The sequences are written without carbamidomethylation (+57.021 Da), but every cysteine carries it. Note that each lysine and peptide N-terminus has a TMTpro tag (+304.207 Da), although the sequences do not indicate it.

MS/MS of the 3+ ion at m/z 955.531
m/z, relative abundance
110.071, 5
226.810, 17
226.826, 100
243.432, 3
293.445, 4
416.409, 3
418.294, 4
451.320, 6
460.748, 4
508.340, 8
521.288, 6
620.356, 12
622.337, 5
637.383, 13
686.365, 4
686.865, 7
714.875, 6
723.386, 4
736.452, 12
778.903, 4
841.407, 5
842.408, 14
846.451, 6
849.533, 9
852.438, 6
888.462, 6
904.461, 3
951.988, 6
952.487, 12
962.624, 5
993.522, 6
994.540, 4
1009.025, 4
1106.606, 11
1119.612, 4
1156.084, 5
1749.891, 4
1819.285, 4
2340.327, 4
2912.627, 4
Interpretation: SEVPEFLHQGQFAQLLVEGK - 0.99
Modified residues: only the fixed ones
Molecular formula: C119[13C]14H208N28[15N]4O37
Theoretical neutral mass: 2863.5729 Da
Explained intensity: 40%
Cleavages seen: 16 of 19
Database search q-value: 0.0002
From protein: Phenylalanine--tRNA ligase beta subunit (pheT, Q6MMJ1)
Precursor neutral mass: 2863.571 Da
Order not shown by the fragments: S1-E2, P4-E5, A13-Q14
Identified fragments: H immonium at 110.071, y1 at 451.320, y2 at 508.340, b2 at 521.288, b3 at 620.356, b8++ at 622.337, y3 at 637.383, b9++ at 686.365, b10++ at 714.875, y4 at 736.452, b11++ at 778.903, b5 at 846.451, y5 at 849.533, b12++ at 852.438, b14++ at 951.988, b14++ isotope at 952.487, y6 at 962.624, b6 at 993.522, b7 at 1106.606

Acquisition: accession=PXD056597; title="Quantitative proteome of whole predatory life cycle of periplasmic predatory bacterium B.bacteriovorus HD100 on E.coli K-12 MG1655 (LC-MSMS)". The sample under study is from Bdellovibrio bacteriovorus HD100. Conditions of this sample: strain: HD100 and K-12 MG1655; material: cell pellet; genotype: wild type; medium: Ca/HEPES buffer. Digestion of the proteins employed trypsin. Instrument used: Orbitrap Fusion Lumos.